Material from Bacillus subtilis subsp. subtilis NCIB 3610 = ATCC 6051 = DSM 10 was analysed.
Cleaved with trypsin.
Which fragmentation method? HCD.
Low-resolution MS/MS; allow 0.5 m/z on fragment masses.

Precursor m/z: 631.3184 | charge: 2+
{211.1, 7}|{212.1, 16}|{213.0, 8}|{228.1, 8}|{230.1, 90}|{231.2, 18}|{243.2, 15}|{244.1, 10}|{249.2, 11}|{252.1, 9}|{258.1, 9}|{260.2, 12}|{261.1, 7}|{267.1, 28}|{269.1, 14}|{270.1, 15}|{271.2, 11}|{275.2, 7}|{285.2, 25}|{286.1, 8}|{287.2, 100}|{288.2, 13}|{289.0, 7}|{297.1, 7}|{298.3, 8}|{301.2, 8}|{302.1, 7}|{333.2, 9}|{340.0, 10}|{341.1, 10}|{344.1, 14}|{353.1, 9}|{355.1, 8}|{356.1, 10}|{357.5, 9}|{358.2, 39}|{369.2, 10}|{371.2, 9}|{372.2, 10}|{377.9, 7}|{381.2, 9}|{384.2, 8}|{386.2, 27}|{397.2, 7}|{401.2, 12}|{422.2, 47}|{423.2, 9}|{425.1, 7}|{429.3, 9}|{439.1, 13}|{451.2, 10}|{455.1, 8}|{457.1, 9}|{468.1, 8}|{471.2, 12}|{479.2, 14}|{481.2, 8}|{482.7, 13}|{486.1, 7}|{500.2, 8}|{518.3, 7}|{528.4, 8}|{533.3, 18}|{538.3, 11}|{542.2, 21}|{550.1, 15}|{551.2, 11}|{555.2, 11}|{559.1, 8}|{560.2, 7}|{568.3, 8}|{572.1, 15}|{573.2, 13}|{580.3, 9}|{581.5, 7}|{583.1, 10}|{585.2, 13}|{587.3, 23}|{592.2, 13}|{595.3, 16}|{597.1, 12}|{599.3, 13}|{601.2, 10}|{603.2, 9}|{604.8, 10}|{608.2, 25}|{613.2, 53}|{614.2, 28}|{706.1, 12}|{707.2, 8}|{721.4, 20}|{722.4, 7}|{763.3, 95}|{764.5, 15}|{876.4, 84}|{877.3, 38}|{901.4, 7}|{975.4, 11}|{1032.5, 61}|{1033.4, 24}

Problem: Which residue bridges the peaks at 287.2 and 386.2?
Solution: Gap: 99.0 | Match: valine (V) | Residue mass: 99.1

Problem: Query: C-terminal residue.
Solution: Histidine, H.

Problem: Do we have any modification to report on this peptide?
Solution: The answer is no.

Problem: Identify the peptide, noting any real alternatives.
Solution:
- TQGVLGGVQHEH - 0.99

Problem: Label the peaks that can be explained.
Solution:
* 285.2 = y2 +EH
* 422.2 = y3 +H
* 550.1 = y4 +Q
* 763.3 = y7 +GGV
* 876.4 = y8 +L
* 1032.5 = y10 +GV
* 230.1 = b2 +TQ
* 287.2 = b3 +G
* 386.2 = b4 +V
* 613.2 = b7 +LGG
* 267.1 = y2-H2O
* 212.1 = b2-H2O
* 269.1 = b3-H2O
* 270.1 = b3-NH3
* 369.2 = b4-NH3
* 481.2 = b5-H2O
* 358.2 = a4
* 528.4 = a6
* 423.2 = y3 13C
* 614.2 = b7 13C
* 877.3 = y8 13C
* 1033.4 = y10 13C

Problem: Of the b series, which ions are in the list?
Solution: b2, b3, b4 and b7.

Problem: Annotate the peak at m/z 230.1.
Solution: The peak at m/z 230.1 belongs to b2, i.e. the first 2 residues (TQ), charge 1+.

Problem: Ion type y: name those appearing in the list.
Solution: y2, y3, y4, y7, y8 and y10.